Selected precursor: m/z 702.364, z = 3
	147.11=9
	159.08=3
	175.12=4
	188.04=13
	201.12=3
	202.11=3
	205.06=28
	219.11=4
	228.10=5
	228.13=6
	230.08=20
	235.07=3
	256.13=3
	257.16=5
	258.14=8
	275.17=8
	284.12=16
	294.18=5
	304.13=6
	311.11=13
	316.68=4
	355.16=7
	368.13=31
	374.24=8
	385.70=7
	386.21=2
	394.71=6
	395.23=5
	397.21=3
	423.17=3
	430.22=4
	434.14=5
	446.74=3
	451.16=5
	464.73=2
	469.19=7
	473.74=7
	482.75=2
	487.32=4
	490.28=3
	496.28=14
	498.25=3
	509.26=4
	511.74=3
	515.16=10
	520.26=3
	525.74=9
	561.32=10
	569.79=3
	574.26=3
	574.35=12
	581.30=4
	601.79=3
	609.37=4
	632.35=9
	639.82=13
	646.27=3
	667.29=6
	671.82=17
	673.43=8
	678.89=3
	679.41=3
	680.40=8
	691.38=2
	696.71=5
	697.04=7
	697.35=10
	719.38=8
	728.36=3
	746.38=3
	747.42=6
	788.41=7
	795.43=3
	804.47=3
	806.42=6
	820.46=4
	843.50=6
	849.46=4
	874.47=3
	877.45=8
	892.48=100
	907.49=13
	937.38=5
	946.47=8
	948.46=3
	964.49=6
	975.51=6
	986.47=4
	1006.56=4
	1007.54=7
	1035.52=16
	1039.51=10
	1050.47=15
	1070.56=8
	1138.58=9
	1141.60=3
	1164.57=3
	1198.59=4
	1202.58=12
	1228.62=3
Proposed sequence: RGYLAASSASAYSM[Oxidation]VSLVQK
Assignment confidence: high
Molecular formula: C91H149N25O30S
Intensity explained: 28%
Backbone bonds with an ion: 17 of 19
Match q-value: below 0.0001
Protein: Enoyl-(Acyl carrier protein) reductase (Esi_0036_0144, D8LLF7)
Neutral mass: 2104.070 Da
Order taken from the database: R1-G2, Y3-L4
Assignments: 147.11 is y1; 275.17 is y2; 374.24 is y3; 487.32 is y4; 574.35 is y5; 673.43 is y6; 820.46 is y7; 907.49 is y8; 1070.56 is y9; 1228.62 is y11; 946.47 is y18^2; 490.28 is b4; 561.32 is b5; 632.35 is b6; 316.68 is b6^2; 719.38 is b7; 806.42 is b8; 877.45 is b9; 964.49 is b10; 482.75 is b10^2; 1035.52 is b11; 1198.59 is b12; 257.16 is y2-H2O; 258.14 is y2-NH3; 843.50 is y8-CH4SO; 1006.56 is y9-CH4SO; 728.36 is y14-H2O^2; 788.41 is b8-H2O; 394.71 is b8-H2O^2; 430.22 is b9-H2O^2; 473.74 is b10-H2O^2; 509.26 is b11-H2O^2; 849.46 is a9

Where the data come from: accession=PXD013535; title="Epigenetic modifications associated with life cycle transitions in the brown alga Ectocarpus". Sampled organism(s): Ectocarpus siliculosus. The sample: strain: Ec32; material: histones from isolated nuclei; extract: acid-extracted histones, SDS-PAGE gel band, protease digest. Digestion protease: trypsin. The mass spectrometer used was Q Exactive HF-X, with HCD as the fragmentation method.